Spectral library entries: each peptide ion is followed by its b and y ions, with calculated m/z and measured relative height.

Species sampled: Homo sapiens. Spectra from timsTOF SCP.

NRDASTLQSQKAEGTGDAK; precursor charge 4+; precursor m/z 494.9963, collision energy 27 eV
• 645.2951/100 b6
• 610.2993/77 y12++
• 544.2474/74 b5
• 438.7247/70 y9++
• 386.1783/64 b3
• 271.1513/57 b2
• 457.2154/56 b4
• 677.3101/49 y7
• 390.1983/46 y4
• 491.2460/27 y5
• 748.3472/24 y8
• 548.2675/10 y6

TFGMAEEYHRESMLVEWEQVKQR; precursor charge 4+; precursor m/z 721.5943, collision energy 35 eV
• 306.1448/100 b3
• 658.3995/92 y5
• 530.3409/91 y4
• 487.2643/60 y7++
• 431.2725/58 y3
• 973.5214/49 y7
• 657.8619/45 y10++
• 551.7856/43 y8++
• 329.7034/39 y5++
• 841.8687/37 b14++
• 249.1234/34 b2
• 611.7691/34 b10++
• 303.1775/31 y2
• 766.8981/30 y12++
• 1102.5640/27 y8
• 676.2904/27 b11++
• 787.4421/27 y6
• 955.9242/24 b16++
• 1201.6324/24 y9
• 1059.5311/23 y16++
• 265.6741/23 y4++
• 601.3198/22 y9++
• 394.2247/20 y6++
• 723.3821/19 y11++
• 909.4700/17 y14++
• 719.8065/16 b12++
• 1124.0524/16 y17++
• 785.3267/15 b13++
• 437.1853/14 b4
• 508.2224/12 b5
• 891.4029/12 b15++
• 1188.5737/11 y18++
• 1177.5144/11 b19++
• 637.2650/7 b6
• 977.9995/6 y15++
• 929.3710/3 b8

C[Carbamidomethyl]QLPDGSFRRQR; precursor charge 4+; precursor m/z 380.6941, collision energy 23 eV
• 511.2679/100 y8++
• 402.1806/88 b3
• 453.7545/69 y7++
• 559.7943/69 y9++
• 303.1775/48 y2
• 671.2817/10 b6

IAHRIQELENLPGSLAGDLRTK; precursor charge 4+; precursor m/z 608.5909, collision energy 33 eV
• 545.8038/100 b9++
• 659.3673/95 b11++
• 689.3940/88 y6
• 719.4311/59 b6
• 760.4312/55 y7
• 509.2880/54 y10++
• 360.2192/53 b6++
• 602.8253/47 b10++
• 437.2613/46 y8++
• 481.2825/43 b8++
• 591.3726/41 b5
• 736.4044/40 b13++
• 424.7405/35 b7++
• 517.3456/35 y4
• 480.7773/32 y9++
• 848.4737/32 b7
• 557.8144/32 y11++
• 478.2885/29 b4
• 380.7192/29 y7++
• 404.2616/29 y3
• 345.2007/27 y6++
• 1017.5687/23 y10
• 1114.6215/23 y11
• 322.1874/21 b3
• 961.5578/17 b8
• 1090.6003/13 b9
• 960.5472/12 y9

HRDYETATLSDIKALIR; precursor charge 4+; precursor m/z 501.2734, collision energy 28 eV
• 472.3242/100 y4
• 401.6776/81 b6++
• 351.1537/68 b5++
• 458.2847/55 y8++
• 651.3930/50 y12++
• 565.3506/49 y10++
• 587.7780/46 b10++
• 600.4191/43 y5
• 701.3002/43 b5
• 713.5032/42 y6
• 915.5622/42 y8
• 544.2620/38 b9++
• 828.5302/38 y7
• 401.2871/33 y3
• 409.1942/32 b3
• 873.3849/29 b7
• 572.2576/25 b4
• 802.3478/22 b6
• 437.1961/15 b7++

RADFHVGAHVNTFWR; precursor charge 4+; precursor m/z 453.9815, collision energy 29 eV
• 392.1985/100 b7++
• 314.1535/95 b5++
• 343.1725/73 b3
• 361.1983/64 y2
• 723.3573/64 y5
• 508.2667/58 y3
• 515.7645/47 y8++
• 627.2997/43 b5
• 490.2408/42 b4
• 480.2459/39 y7++
• 609.3143/36 y4
• 362.1823/34 y5++
• 854.4268/33 b8
• 822.4257/31 y6
• 602.8021/24 b11++
• 427.7170/23 b8++
• 726.3682/22 b6
• 783.3896/22 b7
• 228.1455/12 b2

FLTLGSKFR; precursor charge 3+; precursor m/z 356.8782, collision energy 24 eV
• 322.1874/100 y2
• 707.4199/95 y6
• 362.2074/94 b3
• 594.3358/90 y5
• 450.2823/79 y3
• 537.3143/51 y4
• 808.4676/39 y7
• 297.6715/11 y5++

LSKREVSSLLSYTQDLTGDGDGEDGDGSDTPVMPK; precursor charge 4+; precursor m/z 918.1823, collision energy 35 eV
• 600.8510/100 b11++
• 375.2061/97 y3
• 925.3733/78 y19++
• 854.4492/76 b15++
• 571.3272/75 y5
• 732.9065/73 b13++
• 682.3826/69 b12++
• 286.1673/67 y5++
• 609.7690/65 y12++
• 557.3350/64 b10++
• 800.4625/64 b7
• 552.2555/62 y11++
• 357.2189/61 b6++
• 788.8252/61 y16++
• 672.3749/40 y6
• 931.4553/39 y9
• 874.4339/30 y8
• 1103.4580/26 y22++
• 787.4019/24 y7
• 1046.4823/24 y10
• 474.2745/20 y4
• 244.1656/9 y2